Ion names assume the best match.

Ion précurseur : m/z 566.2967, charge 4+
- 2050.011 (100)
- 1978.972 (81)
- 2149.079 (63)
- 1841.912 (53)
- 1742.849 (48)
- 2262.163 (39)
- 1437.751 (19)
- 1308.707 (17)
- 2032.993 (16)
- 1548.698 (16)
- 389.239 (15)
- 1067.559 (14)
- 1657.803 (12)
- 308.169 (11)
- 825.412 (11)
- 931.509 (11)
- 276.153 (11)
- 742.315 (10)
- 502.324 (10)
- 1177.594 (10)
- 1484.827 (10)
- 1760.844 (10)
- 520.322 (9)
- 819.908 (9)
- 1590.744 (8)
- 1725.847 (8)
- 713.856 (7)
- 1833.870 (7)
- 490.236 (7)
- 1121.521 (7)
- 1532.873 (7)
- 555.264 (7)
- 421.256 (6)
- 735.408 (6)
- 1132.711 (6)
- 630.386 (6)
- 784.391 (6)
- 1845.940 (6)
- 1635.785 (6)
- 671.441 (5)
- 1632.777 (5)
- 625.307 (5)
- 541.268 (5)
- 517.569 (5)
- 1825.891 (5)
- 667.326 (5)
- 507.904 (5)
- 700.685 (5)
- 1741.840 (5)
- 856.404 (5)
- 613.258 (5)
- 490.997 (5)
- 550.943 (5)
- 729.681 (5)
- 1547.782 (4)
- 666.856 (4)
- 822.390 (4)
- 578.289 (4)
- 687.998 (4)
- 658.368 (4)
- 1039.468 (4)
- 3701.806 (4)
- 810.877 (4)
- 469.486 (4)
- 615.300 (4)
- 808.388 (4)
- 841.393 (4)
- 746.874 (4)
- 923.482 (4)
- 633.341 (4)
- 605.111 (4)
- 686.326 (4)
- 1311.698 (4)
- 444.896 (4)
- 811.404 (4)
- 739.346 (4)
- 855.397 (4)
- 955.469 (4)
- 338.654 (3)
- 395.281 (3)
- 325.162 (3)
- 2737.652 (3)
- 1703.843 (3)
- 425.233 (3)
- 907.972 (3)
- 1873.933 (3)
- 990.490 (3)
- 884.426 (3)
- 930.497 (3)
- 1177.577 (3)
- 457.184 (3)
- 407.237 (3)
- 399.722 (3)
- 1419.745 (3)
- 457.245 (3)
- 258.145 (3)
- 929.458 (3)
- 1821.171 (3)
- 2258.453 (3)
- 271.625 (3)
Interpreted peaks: 276.153 [y2+ +EK], 389.239 [y3+ +L], 502.324 [y4+ +L], 630.386 [y5+ +Q], 930.497 [y7+ +YH], 1308.707 [y10+ +LQH], 1437.751 [y11+ +E], 1742.849 [y13+ +SW(diox)], 1841.912 [y14+ +V], 1978.972 [y15+ +H], 2050.011 [y16+ +A], 2149.079 [y17+ +V], 421.256 [b4+], 520.322 [b5+ +V], 825.412 [b7+ +SW(diox)], 1067.559 [b9+ +EL], 444.896 [b11+++ +QH], 1632.777 [b13+ +YH], 1760.844 [b14+ +Q], 1873.933 [b15+ +L], 625.307 [b15+++], 258.145 [y2-H2O+], 457.245 [y7-NH3++], 1419.745 [y11-H2O+], 819.908 [y12-NH3++], 1725.847 [y13-NH3+], 2032.993 [y16-NH3+], 1177.594 [b10-H2O+], 808.388 [b13-NH3++], 1845.940 [a15+], 2262.163 [parent+], 308.169 [internal VAH], 407.237 [internal VAHV]
Best hit: LVAHVSW(diox)ELQHYHQLLEK
How sure: highly likely, 90%
Close rivals: none in contention
Precursor mass error: -0.7 ppm | Share of listed intensity explained: 64% | Bond coverage: 13 of 17 | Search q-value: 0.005 | Species: Mus musculus | Residues the ladder does not order: S6-W7, Q10-H11, Y12-H13, E17-K18

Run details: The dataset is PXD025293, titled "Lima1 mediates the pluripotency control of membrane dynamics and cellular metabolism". Sampled organism(s): Mus musculus. The sample: treatment: proximity-dependent biotinylation of Lima1 interactors; extract: anti-biotin antibody enrichment of biotinylated peptides. The sample was digested using trypsin. Which instrument? timsTOF Pro. Fragment m/z values are singly charged equivalents where a charge could be assigned, and as recorded otherwise.